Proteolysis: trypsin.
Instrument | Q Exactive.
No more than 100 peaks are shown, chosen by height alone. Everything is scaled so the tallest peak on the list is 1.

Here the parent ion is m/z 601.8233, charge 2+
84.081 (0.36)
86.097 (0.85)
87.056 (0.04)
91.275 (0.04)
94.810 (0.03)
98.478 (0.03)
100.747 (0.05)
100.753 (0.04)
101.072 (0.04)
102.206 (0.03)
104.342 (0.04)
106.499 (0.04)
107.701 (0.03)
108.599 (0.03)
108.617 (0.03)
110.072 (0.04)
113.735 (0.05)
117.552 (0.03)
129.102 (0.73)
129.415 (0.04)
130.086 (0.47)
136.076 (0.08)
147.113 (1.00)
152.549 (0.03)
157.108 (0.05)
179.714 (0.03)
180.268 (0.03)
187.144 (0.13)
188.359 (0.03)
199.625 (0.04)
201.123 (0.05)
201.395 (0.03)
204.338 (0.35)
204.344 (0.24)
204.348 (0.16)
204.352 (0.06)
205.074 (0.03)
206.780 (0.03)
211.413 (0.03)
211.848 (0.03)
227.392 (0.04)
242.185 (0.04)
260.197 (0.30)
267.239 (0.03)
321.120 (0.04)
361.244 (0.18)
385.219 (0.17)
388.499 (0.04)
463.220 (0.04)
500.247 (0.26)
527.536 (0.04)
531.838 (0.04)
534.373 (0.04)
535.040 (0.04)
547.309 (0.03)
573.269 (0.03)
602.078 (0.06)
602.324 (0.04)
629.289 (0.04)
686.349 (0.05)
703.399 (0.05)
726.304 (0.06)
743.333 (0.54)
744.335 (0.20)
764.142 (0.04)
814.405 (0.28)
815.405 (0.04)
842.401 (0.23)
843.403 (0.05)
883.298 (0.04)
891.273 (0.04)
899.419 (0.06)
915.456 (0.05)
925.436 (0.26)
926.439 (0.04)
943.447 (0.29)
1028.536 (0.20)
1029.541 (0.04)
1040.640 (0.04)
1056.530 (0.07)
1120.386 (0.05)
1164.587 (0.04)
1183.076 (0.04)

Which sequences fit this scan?
RLDDENVTLK
Assignment confidence: 99%

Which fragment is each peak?
147.113 y1+, 260.197 y2+, 361.244 y3+, 703.399 y6+, 385.219 b3+, 500.247 b4+, 629.289 b5+, 743.333 b6+, 842.401 b7+, 943.447 b8+, 1056.530 b9+, 129.102 y1-H2O+, 130.086 y1-NH3+, 242.185 y2-H2O+, 1028.536 y9-H2O+, 726.304 b6-NH3+, 925.436 b8-H2O+, 463.220 b8-H2O++, 814.405 a7+, 915.456 a8+, 201.123 int VT, 84.081 imm(K-NH3), 86.097 imm(L/I), 87.056 imm(N), 744.335 b6+ iso1, 815.405 a7+ iso1, 843.403 b7+ iso1, 926.439 b8-H2O+ iso1, 1029.541 y9-H2O+ iso1

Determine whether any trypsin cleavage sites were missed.
The count is 1, after R1.

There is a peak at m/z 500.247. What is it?
m/z 500.247 is b4+: the first 4 residues (RLDD), charge 1+.

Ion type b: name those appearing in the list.
b3, b4, b5, b6, b7, b8 and b9.

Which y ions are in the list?
y1, y2, y3 and y6.